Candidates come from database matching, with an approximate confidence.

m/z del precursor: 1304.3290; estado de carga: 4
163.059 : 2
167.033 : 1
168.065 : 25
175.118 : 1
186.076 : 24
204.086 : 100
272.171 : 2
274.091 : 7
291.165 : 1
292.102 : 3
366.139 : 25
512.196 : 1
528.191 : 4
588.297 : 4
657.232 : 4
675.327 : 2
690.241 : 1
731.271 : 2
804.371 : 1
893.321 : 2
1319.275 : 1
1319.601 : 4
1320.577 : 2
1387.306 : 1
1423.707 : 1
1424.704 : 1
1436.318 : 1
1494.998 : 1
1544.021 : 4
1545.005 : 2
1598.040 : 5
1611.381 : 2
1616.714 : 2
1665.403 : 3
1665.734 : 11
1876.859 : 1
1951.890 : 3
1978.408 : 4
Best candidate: none found
Precursor neutral mass: 5213.287 Da

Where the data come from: Proteins were digested with trypsin. Ion dissociation was performed by HCD.